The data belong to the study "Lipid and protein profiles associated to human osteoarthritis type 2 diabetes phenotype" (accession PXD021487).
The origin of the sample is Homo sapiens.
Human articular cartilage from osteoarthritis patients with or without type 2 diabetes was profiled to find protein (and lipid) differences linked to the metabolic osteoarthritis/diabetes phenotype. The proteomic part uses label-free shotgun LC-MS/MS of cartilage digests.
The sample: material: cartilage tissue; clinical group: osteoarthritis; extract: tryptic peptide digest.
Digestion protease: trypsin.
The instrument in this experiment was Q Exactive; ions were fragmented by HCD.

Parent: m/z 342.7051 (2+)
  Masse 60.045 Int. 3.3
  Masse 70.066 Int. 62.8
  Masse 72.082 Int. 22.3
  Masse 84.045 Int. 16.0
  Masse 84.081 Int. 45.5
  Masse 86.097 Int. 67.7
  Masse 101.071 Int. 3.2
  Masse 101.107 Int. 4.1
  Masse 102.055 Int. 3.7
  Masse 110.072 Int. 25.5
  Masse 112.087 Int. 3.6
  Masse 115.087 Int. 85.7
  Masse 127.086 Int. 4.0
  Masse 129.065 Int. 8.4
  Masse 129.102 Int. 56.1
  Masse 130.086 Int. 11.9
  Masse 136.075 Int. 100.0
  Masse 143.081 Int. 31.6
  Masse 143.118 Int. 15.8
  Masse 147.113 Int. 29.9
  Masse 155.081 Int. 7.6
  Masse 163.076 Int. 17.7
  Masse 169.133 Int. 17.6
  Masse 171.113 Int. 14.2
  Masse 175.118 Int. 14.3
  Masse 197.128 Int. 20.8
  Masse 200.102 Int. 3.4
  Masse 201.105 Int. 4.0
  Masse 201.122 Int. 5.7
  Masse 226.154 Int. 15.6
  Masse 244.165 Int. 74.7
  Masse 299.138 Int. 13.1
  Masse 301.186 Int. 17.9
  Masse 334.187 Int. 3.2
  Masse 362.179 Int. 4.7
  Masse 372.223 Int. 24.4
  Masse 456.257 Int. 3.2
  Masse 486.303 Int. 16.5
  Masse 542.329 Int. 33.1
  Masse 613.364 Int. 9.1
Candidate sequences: {"AAGIAGPK": "almost certain"}
Modified residues: none
Calculated monoisotopic mass: 683.3966 Da
Taxon: Homo sapiens
Measured neutral mass: 683.396 Da
Explained peaks:
mz,ion
115.09,a2
244.17,y2
86.10,immonium L/I
70.07,immonium P
129.10,y1-H2O
84.08,immonium K-NH3
542.33,y6
143.08,b2
147.11,y1
372.22,y4
301.19,y3
143.12,GI-CO internal
226.15,y2-H2O
171.11,GI internal
130.09,y1-NH3
613.36,y7
129.07,AG internal
155.08,GP internal
101.11,immonium K
127.09,GP-CO internal
200.10,b3
101.07,AG-CO internal